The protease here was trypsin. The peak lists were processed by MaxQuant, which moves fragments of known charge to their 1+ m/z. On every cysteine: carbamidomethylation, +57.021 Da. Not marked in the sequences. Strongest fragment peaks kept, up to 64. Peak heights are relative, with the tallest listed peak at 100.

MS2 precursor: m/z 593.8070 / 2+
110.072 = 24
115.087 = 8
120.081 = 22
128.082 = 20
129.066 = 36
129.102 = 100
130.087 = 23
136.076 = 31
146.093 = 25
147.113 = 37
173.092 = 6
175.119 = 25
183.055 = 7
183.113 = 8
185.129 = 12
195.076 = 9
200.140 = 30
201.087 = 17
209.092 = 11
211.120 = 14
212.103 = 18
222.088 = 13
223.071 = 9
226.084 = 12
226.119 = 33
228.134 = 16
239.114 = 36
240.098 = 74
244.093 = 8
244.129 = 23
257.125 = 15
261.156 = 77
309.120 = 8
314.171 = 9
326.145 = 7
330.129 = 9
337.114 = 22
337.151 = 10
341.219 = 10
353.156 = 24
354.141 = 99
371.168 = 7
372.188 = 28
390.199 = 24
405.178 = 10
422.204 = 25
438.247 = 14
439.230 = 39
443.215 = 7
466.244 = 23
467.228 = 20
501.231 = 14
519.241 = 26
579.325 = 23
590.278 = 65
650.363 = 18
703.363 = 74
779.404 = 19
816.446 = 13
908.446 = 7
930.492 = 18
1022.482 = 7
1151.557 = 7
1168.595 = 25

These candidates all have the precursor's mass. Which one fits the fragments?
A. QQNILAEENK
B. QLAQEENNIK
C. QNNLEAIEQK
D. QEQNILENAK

A
Matched fragment ions of the b and y series: 10 for A, 1 for B, 1 for C and 1 for D.

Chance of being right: 0.99
Annotated peaks: 129.102 y1-H2O | 130.087 y1-NH3 | 147.113 y1 | 173.092 int. AE-CO | 185.129 int. LA | 200.140 int. NI-CO | 201.087 int. AE | 226.084 int. EN-H2O | 228.134 int. NI | 239.114 b2-H2O | 240.098 b2-NH3 | 244.093 int. EN | 244.129 y2-NH3 | 257.125 b2 | 261.156 y2 | 314.171 int. LAE | 330.129 int. AEE | 341.219 int. NIL | 353.156 b3-H2O | 354.141 b3-NH3 | 371.168 b3 | 372.188 y3-H2O | 390.199 y3 | 443.215 int. LAEE | 466.244 b4-H2O | 467.228 b4-NH3 | 501.231 y4-H2O | 519.241 y4 | 579.325 b5-H2O | 590.278 y5 | 650.363 b6-H2O | 703.363 y6 | 779.404 b7-H2O | 816.446 y7 | 908.446 b8-H2O | 930.492 y8 | 1022.482 b9-H2O